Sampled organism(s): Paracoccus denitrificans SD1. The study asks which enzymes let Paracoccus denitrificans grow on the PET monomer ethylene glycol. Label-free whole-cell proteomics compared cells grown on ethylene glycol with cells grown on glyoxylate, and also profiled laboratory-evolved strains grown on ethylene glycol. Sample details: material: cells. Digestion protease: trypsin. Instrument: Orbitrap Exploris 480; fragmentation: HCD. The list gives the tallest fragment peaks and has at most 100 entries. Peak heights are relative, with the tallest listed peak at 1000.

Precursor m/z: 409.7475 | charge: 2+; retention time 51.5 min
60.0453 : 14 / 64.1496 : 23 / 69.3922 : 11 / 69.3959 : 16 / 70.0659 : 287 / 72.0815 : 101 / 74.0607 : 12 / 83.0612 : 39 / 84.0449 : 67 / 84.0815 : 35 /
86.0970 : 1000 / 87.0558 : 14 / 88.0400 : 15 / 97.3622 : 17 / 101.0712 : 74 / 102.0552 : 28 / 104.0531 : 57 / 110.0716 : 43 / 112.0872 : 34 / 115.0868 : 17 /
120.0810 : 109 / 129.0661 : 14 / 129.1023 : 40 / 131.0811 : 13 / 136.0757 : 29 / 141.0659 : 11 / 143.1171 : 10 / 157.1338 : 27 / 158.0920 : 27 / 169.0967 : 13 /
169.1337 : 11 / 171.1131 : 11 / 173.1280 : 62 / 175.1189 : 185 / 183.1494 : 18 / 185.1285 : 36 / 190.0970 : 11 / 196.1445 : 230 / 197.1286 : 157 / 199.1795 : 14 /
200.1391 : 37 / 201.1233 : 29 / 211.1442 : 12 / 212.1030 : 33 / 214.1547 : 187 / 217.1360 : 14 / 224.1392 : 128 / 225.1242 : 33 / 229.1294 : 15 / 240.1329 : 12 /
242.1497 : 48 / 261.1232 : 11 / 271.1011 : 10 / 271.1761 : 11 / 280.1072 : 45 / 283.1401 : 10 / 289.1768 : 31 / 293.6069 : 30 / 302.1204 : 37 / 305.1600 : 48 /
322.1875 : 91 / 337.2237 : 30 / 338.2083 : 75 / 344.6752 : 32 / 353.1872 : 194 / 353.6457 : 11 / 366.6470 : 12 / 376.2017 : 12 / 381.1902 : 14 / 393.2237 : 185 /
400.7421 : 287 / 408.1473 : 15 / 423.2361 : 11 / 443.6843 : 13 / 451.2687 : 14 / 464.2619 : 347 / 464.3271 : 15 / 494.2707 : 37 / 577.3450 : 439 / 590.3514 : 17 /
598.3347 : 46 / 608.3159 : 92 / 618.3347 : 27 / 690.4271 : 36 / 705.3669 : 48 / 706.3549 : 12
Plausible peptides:
  QLLAAFR (uncertain)
  QILAAFR (uncertain)
Assignments for the leading candidate: [(84.0449, "imm. Q-NH3"), (86.0970, "imm. L/I"), (101.0712, "a1"), (112.0872, "imm. R-NH3"), (120.0810, "imm. F"), (157.1338, "int. LA-CO"), (158.0920, "y1-NH3"), (175.1189, "y1"), (185.1285, "int. LA"), (214.1547, "a2"), (224.1392, "b2-H2O"), (225.1242, "b2-NH3"), (242.1497, "b2"), (289.1768, "y5²⁺"), (305.1600, "y2-NH3"), (322.1875, "y2"), (337.2237, "b3-H2O"), (338.2083, "b3-NH3"), (376.2017, "y3-NH3"), (393.2237, "y3"), (400.7421, "parent-H2O²⁺"), (464.2619, "y4"), (577.3450, "y5"), (690.4271, "y6")]